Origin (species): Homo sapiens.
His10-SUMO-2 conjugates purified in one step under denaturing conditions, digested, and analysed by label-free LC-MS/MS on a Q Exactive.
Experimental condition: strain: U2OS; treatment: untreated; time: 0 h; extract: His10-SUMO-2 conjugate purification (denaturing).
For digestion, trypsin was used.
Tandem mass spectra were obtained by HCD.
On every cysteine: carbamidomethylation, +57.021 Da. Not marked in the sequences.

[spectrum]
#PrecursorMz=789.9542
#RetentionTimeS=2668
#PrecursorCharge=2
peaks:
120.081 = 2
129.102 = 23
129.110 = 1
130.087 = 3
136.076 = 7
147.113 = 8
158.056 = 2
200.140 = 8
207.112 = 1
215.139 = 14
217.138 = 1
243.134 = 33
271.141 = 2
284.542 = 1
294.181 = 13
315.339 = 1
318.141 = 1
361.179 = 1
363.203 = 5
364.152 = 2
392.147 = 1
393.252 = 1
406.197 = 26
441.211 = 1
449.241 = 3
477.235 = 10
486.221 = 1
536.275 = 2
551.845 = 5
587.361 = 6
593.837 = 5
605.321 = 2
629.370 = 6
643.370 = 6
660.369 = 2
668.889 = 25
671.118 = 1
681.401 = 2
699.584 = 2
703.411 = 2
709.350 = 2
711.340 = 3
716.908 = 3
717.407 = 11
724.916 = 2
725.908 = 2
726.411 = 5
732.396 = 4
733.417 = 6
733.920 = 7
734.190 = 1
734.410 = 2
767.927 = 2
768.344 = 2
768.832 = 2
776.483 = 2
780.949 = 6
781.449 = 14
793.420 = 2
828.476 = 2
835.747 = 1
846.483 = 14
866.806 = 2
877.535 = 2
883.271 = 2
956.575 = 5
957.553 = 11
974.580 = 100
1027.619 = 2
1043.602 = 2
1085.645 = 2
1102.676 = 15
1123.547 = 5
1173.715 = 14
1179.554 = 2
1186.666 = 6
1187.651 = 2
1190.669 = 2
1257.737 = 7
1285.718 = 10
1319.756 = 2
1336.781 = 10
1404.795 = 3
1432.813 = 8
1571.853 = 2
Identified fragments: 120.081: immonium F, 129.102: y1-18, 130.087: y1-17, 136.076: immonium Y, 147.113: y1, 200.140: int. AK, 215.139: a2, 243.134: b2, 294.181: y2, 363.203: int. YAK, 364.152: int. EYA, 393.252: y3, 406.197: b3, 449.241: a4, 477.235: b4, 551.845: y9(2+), 587.361: y10(2+), 593.837: b10(2+), 605.321: b5, 643.370: b11(2+), 660.369: y11-17(2+), 668.889: y11(2+), 716.908: b12(2+), 733.417: y12(2+), 733.920: y12(2+) 13C, 776.483: y6, 780.949: prec-18(2+), 781.449: prec-17(2+), 877.535: y7, 956.575: y8-18, 957.553: y8-17, 974.580: y8, 1085.645: y9-17, 1102.676: y9, 1173.715: y10, 1186.666: b10, 1257.737: a11, 1285.718: b11, 1319.756: y11-17, 1336.781: y11, 1432.813: b12
Potential peptides:
* IEYAKPTRLNVFK (0.99)
Formula: C74H119N19O19 | Theoretical neutral mass: 1577.8930 Da | Error: +0.6 ppm | Bonds covered: 10 of 12 | Protein match: Heterogeneous nuclear ribonucleoprotein L (HNRNPL, P14866) | Protein positions: 265-277 | Taxon: Homo sapiens